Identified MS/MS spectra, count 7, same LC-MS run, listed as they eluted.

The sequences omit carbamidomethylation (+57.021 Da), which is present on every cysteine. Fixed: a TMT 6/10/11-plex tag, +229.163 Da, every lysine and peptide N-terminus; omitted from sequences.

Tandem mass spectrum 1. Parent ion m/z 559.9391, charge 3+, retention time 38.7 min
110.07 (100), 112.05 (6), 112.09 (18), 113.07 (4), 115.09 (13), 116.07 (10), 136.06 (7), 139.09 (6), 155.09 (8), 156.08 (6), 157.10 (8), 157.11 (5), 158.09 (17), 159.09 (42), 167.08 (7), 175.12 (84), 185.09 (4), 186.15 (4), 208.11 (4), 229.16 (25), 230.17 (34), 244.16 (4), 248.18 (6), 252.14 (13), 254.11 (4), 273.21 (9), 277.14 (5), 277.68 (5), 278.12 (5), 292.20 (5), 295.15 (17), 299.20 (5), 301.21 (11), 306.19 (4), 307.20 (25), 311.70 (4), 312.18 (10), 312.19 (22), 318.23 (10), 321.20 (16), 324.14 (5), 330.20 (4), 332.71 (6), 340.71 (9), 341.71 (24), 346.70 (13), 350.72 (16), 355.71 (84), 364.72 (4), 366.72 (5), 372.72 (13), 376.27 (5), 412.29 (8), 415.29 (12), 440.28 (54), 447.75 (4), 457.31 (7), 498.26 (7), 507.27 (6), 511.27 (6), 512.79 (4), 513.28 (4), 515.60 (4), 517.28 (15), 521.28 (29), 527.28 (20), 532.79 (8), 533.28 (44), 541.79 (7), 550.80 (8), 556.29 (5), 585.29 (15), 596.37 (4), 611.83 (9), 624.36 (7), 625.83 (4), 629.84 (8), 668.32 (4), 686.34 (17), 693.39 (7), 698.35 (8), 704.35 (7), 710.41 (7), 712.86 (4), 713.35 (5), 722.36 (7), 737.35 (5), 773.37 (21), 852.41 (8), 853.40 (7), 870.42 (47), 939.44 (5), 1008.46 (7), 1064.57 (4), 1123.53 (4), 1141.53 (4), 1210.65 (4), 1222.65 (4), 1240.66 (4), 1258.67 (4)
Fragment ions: 110.07 = imm. H, 112.09 = imm. R-NH3, 157.10 = int(PS-CO), 157.11 = y1-H2O+, 158.09 = y1-NH3+, 159.09 = imm. W, 167.08 = int(PS-H2O), 175.12 = y1+, 185.09 = int(PS), 229.16 = b2++, 230.17 = cleaved tag, 273.21 = a1+, 277.68 = b3++, 295.15 = y2-NH3+, 301.21 = b1+, 312.18 = y2+, 312.19 = b4-H2O++, 321.20 = b4++, 324.14 = int(WH), 355.71 = b5-H3PO4++, 440.28 = b2-NH3+, 447.75 = b7-H3PO4++, 457.31 = b2+, 498.26 = y3+, 527.28 = parent-H3PO4+++, 541.79 = b9-H3PO4++, 585.29 = y4+, 624.36 = b4-NH3+, 668.32 = y5-H2O+, 686.34 = y5+, 710.41 = b5-H3PO4+, 773.37 = y6+, 852.41 = y7-H2O+, 853.40 = y7-NH3+, 870.42 = y7+, 939.44 = y8-H3PO4+, 1123.53 = y10-H3PO4+
Possible identities:
#1 ARPSS(ph)PSTSWHR [confident]
Share of listed intensity explained: 60%

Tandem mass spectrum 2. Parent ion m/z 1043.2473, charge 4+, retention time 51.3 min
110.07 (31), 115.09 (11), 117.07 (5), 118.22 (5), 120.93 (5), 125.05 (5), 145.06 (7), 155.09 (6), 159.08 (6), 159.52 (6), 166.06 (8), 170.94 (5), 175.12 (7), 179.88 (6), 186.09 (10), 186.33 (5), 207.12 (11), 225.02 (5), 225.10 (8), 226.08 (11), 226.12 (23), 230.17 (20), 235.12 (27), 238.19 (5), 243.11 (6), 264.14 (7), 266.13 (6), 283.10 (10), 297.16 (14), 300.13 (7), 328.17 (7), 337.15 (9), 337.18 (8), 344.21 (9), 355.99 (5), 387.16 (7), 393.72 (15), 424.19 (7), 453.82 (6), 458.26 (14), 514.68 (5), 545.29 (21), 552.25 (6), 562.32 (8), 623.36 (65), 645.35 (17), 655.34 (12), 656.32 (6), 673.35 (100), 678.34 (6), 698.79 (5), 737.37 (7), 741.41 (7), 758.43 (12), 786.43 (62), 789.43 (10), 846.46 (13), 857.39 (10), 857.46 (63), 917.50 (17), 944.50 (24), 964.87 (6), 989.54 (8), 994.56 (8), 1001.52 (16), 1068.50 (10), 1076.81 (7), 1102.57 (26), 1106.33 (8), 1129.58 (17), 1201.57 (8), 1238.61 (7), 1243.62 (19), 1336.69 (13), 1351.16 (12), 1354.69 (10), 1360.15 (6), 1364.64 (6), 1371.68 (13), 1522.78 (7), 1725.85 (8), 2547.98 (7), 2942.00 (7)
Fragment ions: 110.07 = imm. H, 117.07 = int(SG-CO), 145.06 = int(SG), 159.08 = int(AS), 175.12 = y1+, 186.09 = int(GQ), 207.12 = int(PH-CO), 225.10 = int(SH), 226.12 = int(QP), 230.17 = cleaved tag, 235.12 = int(PH), 243.11 = int(QN), 266.13 = int(HQ), 297.16 = int(PQA), 300.13 = int(GQN), 344.21 = b1+, 387.16 = int(SGQN), 458.26 = b2+, 545.29 = b3+, 623.36 = y5+, 645.35 = a4+, 655.34 = b4-H2O+, 656.32 = b4-NH3+, 673.35 = b4+, 758.43 = a5+, 786.43 = b5+, 789.43 = y7-H3PO4+, 846.46 = y8-H3PO4+, 857.46 = b6+, 917.50 = y9-H3PO4+, 944.50 = b7+, 1001.52 = b8+, 1068.50 = y10-H2O+, 1102.57 = y11-H3PO4+, 1129.58 = b9+, 1201.57 = b22-NH3++, 1243.62 = b10+, 1336.69 = y13-H3PO4+, 1371.68 = b11+
Possible identities:
#1 NNSQIASGQNQPQAAAGSHQLSMGQPHNAAGPS(ph)PHTLR picked at isotope +1 [fairly confident]
Share of listed intensity explained: 70%

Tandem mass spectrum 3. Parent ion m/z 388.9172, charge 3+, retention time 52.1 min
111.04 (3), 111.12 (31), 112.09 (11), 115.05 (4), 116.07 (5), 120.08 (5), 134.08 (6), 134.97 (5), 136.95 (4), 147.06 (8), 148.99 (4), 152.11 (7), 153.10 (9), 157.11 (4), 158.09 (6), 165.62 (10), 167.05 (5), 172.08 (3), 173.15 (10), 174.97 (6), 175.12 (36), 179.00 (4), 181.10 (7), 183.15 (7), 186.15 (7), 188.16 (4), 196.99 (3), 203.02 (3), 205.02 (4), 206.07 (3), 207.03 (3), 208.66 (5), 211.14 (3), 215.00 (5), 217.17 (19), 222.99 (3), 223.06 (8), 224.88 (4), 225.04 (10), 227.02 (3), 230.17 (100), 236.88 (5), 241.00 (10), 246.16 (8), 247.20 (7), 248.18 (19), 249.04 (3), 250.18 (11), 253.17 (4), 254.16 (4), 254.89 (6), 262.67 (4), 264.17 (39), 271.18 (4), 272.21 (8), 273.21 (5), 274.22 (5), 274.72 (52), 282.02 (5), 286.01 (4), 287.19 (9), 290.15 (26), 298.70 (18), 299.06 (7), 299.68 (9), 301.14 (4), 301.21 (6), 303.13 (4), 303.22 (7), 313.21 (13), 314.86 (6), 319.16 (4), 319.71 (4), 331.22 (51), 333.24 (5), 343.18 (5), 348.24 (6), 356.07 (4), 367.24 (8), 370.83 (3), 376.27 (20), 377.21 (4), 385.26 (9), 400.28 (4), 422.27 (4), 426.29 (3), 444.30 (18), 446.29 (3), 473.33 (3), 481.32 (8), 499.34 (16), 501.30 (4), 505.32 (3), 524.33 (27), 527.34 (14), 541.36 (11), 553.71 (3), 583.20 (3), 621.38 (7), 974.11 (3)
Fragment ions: 112.09 = imm. R-NH3, 157.11 = y1-H2O+, 158.09 = y1-NH3+, 175.12 = y1+, 230.17 = cleaved tag, 262.67 = y4-NH3++, 271.18 = y4++, 313.21 = b1+, 319.71 = y5++, 331.22 = y2+, 367.24 = int(PLR), 426.29 = b2+, 444.30 = y3+, 499.34 = a3+, 524.33 = y4-NH3+, 527.34 = b3+, 541.36 = y4+, 621.38 = y5-NH3+
Possible identities:
#1 T(-h2o)LTPPLRR [fairly confident]
Share of listed intensity explained: 35%

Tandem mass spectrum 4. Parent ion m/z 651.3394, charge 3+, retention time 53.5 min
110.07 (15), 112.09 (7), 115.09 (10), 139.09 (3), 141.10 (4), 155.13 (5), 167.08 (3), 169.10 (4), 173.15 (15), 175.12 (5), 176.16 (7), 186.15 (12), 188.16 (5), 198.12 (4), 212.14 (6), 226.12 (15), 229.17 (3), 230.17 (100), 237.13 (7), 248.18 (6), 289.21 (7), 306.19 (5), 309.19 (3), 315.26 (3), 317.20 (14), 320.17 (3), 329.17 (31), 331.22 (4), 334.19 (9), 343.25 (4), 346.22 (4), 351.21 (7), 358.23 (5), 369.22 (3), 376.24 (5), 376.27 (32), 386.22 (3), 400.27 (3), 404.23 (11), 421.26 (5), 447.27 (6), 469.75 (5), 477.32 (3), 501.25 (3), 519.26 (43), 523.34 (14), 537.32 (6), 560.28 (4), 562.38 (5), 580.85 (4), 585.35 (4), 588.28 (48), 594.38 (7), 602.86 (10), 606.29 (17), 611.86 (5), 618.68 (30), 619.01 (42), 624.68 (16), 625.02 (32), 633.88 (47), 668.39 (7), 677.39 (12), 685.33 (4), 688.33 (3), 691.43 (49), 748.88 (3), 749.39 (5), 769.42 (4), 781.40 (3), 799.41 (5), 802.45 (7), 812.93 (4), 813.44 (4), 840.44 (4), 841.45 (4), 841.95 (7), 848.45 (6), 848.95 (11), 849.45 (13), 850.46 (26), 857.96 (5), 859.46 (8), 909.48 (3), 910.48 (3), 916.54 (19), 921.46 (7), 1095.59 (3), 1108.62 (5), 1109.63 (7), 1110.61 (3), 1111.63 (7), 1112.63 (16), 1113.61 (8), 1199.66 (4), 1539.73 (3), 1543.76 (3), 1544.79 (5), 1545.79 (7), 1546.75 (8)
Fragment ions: 112.09 = imm. R-NH3, 230.17 = cleaved tag, 289.21 = a1+, 317.20 = b1+, 346.22 = y4++, 351.21 = int(PPR), 376.24 = a2+, 376.27 = y1+, 386.22 = b2-H2O+, 404.23 = b2+, 469.75 = b7-H3PO4++, 501.25 = b3-H2O+, 519.26 = b3+, 523.34 = y2+, 585.35 = y8++, 588.28 = b4-H3PO4+, 594.38 = y3+, 618.68 = parent-H3PO4+++, 619.01 = parent-H3PO4+++ 13C, 633.88 = y9++, 668.39 = y10-H3PO4++, 685.33 = b5-H3PO4+, 691.43 = y4+, 769.42 = y12-H3PO4++, 916.54 = y6+
Possible identities:
#1 SSDS(ph)PPRPQPAFK [confident]
Share of listed intensity explained: 49%

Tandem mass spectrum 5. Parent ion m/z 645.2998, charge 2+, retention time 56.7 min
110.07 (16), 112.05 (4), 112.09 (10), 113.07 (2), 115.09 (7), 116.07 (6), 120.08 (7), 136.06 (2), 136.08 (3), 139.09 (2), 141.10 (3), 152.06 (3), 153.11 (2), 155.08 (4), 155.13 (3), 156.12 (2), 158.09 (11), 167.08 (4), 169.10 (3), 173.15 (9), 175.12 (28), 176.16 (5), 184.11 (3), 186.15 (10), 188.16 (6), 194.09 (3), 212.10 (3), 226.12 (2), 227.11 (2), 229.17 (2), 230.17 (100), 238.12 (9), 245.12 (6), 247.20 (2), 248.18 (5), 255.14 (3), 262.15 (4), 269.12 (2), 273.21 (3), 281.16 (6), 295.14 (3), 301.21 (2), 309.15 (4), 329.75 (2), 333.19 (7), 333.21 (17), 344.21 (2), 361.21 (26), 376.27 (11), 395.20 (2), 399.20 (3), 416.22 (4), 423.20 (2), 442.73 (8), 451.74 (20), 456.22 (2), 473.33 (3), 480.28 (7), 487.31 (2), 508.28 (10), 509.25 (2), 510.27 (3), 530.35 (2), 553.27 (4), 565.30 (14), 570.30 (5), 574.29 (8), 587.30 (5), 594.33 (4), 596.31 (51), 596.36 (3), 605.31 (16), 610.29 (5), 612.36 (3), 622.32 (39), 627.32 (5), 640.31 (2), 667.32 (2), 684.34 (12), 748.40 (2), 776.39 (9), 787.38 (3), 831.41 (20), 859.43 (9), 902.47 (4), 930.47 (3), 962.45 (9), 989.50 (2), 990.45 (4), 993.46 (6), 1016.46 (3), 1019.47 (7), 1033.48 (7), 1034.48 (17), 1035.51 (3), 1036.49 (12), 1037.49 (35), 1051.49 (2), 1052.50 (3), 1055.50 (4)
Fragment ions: 112.09 = imm. R-NH3, 120.08 = imm. F, 158.09 = y1-NH3+, 175.12 = y1+, 212.10 = int(GGP), 230.17 = cleaved tag, 245.12 = y2-NH3+, 262.15 = y2+, 269.12 = int(GGPG), 333.19 = y3+, 333.21 = a1+, 361.21 = b1+, 416.22 = y4-H3PO4+, 480.28 = a2+, 508.28 = b2+, 565.30 = b3+, 570.30 = y6-H3PO4+, 594.33 = a4+, 596.31 = parent-H3PO4++, 622.32 = b4+, 627.32 = y7-H3PO4+, 684.34 = y8-H3PO4+, 748.40 = a6+, 776.39 = b6+, 831.41 = y9-H3PO4+, 859.43 = b7-H3PO4+, 930.47 = b8-H3PO4+
Possible identities:
#1 MFGGPGT(ph)ASR [confident]
Share of listed intensity explained: 53%

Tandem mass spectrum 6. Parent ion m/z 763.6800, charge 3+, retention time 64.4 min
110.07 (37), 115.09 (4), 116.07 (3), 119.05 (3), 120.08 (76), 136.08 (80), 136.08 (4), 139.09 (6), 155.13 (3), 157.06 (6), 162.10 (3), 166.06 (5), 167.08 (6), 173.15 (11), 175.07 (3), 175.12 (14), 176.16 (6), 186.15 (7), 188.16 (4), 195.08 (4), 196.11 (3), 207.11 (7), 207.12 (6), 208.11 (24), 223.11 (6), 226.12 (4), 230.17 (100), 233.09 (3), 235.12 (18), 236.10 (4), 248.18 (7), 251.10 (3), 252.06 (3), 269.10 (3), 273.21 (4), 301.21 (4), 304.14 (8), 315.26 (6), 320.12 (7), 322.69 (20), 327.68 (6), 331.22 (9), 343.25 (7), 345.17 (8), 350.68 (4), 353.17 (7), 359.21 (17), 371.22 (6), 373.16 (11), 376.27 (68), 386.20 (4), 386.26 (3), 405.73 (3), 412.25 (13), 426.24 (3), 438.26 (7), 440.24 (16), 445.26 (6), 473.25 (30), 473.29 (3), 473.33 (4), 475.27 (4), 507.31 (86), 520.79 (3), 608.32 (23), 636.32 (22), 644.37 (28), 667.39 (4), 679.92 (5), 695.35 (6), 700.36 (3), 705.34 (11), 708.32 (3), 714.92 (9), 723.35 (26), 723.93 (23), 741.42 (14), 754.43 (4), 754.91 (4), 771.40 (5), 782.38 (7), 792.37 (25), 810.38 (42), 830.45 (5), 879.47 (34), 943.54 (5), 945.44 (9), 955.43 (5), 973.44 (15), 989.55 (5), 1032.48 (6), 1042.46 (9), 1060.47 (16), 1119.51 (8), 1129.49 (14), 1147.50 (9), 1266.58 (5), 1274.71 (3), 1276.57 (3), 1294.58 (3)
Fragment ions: 110.07 = imm. H, 120.08 = imm. F, 136.08 = imm. Y, 157.06 = int(SS-H2O), 175.07 = int(SS), 207.12 = int(PH-CO), 223.11 = int(YS-CO), 230.17 = cleaved tag, 233.09 = int(YS-H2O), 235.12 = int(PH), 251.10 = int(YS), 269.10 = int(HM), 322.69 = y3++, 331.22 = a1+, 359.21 = b1+, 371.22 = y4++, 376.27 = y1+, 405.73 = y5-H3PO4++, 445.26 = a2+, 473.25 = b2+, 507.31 = y2+, 608.32 = a3+, 636.32 = b3+, 644.37 = y3+, 695.35 = a4+, 705.34 = b4-H2O+, 723.35 = b4+, 741.42 = y4+, 782.38 = a5+, 792.37 = b5-H2O+, 810.38 = b5+, 945.44 = a6+, 955.43 = b6-H2O+, 973.44 = b6+, 1032.48 = a7+, 1042.46 = b7-H2O+, 1060.47 = b7+, 1119.51 = a8+, 1129.49 = b8-H2O+, 1147.50 = b8+, 1266.58 = a9+, 1276.57 = b9-H2O+, 1294.58 = b9+
Possible identities:
#1 ENYSSYSSFSS(ph)PHMK [fairly confident]
Share of listed intensity explained: 70%

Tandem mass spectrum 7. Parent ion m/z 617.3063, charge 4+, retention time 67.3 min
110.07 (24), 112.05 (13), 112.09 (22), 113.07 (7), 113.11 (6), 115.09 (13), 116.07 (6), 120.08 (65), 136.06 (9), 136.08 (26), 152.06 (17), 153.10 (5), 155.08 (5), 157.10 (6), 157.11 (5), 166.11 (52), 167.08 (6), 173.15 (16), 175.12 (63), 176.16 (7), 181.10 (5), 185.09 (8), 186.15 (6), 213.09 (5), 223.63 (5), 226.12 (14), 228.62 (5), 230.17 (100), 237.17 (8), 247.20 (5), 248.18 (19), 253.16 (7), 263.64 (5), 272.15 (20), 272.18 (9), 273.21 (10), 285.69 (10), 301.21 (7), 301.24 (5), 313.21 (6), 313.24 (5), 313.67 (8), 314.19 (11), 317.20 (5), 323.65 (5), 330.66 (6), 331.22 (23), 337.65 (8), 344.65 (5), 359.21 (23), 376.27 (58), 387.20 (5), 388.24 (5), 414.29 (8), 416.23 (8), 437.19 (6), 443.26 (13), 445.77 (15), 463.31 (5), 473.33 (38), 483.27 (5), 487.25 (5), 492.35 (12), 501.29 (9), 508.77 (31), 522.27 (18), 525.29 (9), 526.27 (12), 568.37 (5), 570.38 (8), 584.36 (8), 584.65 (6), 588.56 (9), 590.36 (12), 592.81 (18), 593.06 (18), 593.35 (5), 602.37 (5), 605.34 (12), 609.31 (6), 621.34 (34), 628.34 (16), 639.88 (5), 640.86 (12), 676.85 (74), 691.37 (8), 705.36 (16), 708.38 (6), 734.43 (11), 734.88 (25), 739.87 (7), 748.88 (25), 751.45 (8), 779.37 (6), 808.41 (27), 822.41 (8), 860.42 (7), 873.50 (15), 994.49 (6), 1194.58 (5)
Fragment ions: 112.09 = imm. R-NH3, 120.08 = imm. F, 136.08 = imm. Y, 157.11 = y1-H2O+, 166.11 = y2++, 175.12 = y1+, 223.63 = y3++, 230.17 = cleaved tag, 263.64 = y4-NH3++, 272.15 = y4++, 313.21 = y2-H2O+, 313.67 = y5-H3PO4++, 314.19 = y2-NH3+, 331.22 = y2+, 359.21 = b1+, 445.77 = b5++, 508.77 = y9-H3PO4++, 522.27 = b2+, 525.29 = y4-H2O+, 526.27 = y4-NH3+, 593.35 = a3+, 621.34 = b3+, 734.43 = b4+, 739.87 = b11-NH3++, 822.41 = parent+++, 873.50 = b5-NH3+
Possible identities:
#1 EYVLRPSYNGSFVT(ph)PDRR picked at isotope +1 [fairly confident]
Share of listed intensity explained: 42%

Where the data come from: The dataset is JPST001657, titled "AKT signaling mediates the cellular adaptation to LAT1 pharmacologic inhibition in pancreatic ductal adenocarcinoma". The sample derives from Homo sapiens. The protease here was trypsin. The mass spectrometer was Q Exactive.